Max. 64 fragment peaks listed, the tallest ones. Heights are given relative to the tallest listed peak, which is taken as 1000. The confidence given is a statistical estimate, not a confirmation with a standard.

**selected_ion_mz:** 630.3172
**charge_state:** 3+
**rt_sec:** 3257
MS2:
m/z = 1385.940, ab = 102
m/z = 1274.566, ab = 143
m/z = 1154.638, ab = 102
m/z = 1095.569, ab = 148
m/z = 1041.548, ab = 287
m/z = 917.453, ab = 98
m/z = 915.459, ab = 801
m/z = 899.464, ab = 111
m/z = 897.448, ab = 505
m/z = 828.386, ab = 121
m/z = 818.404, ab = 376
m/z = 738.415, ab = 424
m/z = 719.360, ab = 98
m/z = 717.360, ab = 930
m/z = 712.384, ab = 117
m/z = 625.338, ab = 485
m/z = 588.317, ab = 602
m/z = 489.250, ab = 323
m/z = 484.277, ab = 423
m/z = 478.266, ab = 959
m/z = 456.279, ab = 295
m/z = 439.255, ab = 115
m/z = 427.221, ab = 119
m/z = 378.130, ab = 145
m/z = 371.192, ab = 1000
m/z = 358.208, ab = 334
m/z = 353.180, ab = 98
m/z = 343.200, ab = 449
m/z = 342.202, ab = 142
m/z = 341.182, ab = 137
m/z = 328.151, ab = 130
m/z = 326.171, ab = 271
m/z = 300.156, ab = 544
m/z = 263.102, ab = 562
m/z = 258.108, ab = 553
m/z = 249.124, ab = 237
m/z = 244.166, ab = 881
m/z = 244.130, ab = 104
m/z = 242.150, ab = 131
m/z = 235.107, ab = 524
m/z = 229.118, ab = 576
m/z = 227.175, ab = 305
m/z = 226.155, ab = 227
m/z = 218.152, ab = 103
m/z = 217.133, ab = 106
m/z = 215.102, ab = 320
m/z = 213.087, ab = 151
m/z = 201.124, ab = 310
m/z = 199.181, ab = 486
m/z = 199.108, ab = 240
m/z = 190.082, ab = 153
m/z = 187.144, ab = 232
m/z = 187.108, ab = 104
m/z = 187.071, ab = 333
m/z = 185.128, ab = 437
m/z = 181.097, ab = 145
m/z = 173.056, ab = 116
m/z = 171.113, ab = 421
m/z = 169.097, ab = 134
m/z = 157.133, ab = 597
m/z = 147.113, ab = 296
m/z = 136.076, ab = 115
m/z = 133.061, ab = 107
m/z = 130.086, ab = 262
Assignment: IAGEITDFDPIEVMNPK, probability 0.99
Mods: none
Calculated monoisotopic mass: 1887.9288 Da
Precursor mass error: +0.5 ppm
Share of listed intensity explained: 46%
Bond coverage: 10 of 16
Protein's organism: Helicobacter pylori
Order not fixed by the main ion series: I1-A2, T6-I11
Peak identities:
  130.09 y1-NH3
  147.11 y1
  157.13 a2
  185.13 b2
  226.16 y2-H2O
  242.15 b3
  244.17 y2
  258.11 internal AGE
  300.16 internal GEI
  326.17 internal DPI
  341.18 y3-NH3
  342.20 internal IEV
  343.20 a4
  353.18 b4-H2O
  358.21 y3
  371.19 b4
  378.13 internal DFD
  439.26 internal PIEV
  456.28 a5
  484.28 b5
  489.25 y4
  588.32 y5
  717.36 y6

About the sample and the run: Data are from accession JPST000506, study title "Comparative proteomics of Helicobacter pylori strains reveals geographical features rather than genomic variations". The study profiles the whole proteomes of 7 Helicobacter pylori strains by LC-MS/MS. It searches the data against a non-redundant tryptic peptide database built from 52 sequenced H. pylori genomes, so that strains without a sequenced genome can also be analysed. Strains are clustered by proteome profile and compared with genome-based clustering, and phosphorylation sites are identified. Sample details: organism: Helicobacter pylori. The protease here was trypsin.